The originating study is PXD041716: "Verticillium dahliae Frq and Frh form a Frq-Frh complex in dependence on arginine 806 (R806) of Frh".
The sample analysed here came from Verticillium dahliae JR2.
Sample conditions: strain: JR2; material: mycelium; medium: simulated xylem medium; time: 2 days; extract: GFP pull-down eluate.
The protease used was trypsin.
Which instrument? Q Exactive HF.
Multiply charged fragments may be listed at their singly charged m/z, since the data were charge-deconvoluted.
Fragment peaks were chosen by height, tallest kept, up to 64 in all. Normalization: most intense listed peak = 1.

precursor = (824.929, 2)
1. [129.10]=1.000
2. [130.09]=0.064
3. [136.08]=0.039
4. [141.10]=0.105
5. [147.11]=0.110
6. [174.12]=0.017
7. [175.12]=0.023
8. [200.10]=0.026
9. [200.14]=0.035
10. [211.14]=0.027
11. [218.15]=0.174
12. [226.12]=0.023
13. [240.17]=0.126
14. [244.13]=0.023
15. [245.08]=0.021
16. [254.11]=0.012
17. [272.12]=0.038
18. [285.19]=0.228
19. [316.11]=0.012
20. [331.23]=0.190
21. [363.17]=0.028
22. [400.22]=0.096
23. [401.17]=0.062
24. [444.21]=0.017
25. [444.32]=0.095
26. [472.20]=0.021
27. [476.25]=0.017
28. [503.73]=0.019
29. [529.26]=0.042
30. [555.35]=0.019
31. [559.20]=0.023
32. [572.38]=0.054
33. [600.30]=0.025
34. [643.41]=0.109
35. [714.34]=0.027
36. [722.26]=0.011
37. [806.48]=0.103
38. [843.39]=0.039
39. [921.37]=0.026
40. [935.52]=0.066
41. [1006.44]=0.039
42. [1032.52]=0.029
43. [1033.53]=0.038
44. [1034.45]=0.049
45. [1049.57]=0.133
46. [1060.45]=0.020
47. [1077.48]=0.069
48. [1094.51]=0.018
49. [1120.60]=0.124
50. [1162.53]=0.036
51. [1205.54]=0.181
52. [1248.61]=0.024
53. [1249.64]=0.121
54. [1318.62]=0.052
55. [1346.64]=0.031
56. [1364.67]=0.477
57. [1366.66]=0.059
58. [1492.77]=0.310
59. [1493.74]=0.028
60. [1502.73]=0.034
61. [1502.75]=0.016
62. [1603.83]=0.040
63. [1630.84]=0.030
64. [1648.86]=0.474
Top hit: [Carbamidomethyl]-VKDEANEYAQILAK
Certainty: moderate, 75%
Not ruled out: VK[Carbamidomethyl]DEANEYAQILAK (very low, 5%)
Assigned peaks for the first candidate:
1. [129.10]=1.000 = a1
2. [130.09]=0.064 = y1-NH3
3. [136.08]=0.039 = immonium Y
4. [141.10]=0.105 = ?
5. [147.11]=0.110 = y1
6. [174.12]=0.017 = ?
7. [175.12]=0.023 = ?
8. [200.10]=0.026 = internal AQ
9. [200.14]=0.035 = y2-H2O
10. [211.14]=0.027 = ?
11. [218.15]=0.174 = y2
12. [226.12]=0.023 = ?
13. [240.17]=0.126 = ?
14. [244.13]=0.023 = internal KD
15. [245.08]=0.021 = internal DE
16. [254.11]=0.012 = ?
17. [272.12]=0.038 = ?
18. [285.19]=0.228 = b2
19. [316.11]=0.012 = internal DEA
20. [331.23]=0.190 = y3
21. [363.17]=0.028 = internal YAQ
22. [400.22]=0.096 = b3
23. [401.17]=0.062 = ?
24. [444.21]=0.017 = internal KDEA
25. [444.32]=0.095 = y4
26. [472.20]=0.021 = ?
27. [476.25]=0.017 = internal YAQI
28. [503.73]=0.019 = b8++
29. [529.26]=0.042 = b4
30. [555.35]=0.019 = y5-NH3
31. [559.20]=0.023 = ?
32. [572.38]=0.054 = y5
33. [600.30]=0.025 = b5
34. [643.41]=0.109 = y6
35. [714.34]=0.027 = b6
36. [722.26]=0.011 = ?
37. [806.48]=0.103 = y7
38. [843.39]=0.039 = b7
39. [921.37]=0.026 = ?
40. [935.52]=0.066 = y8
41. [1006.44]=0.039 = b8
42. [1032.52]=0.029 = ?
43. [1033.53]=0.038 = ?
44. [1034.45]=0.049 = ?
45. [1049.57]=0.133 = y9
46. [1060.45]=0.020 = b9-NH3
47. [1077.48]=0.069 = b9
48. [1094.51]=0.018 = ?
49. [1120.60]=0.124 = y10
50. [1162.53]=0.036 = ?
51. [1205.54]=0.181 = b10
52. [1248.61]=0.024 = ?
53. [1249.64]=0.121 = y11
54. [1318.62]=0.052 = b11
55. [1346.64]=0.031 = y12-H2O
56. [1364.67]=0.477 = y12
57. [1366.66]=0.059 = ?
58. [1492.77]=0.310 = y13
59. [1493.74]=0.028 = ?
60. [1502.73]=0.034 = ?
61. [1502.75]=0.016 = b13
62. [1603.83]=0.040 = ?
63. [1630.84]=0.030 = ?
64. [1648.86]=0.474 = p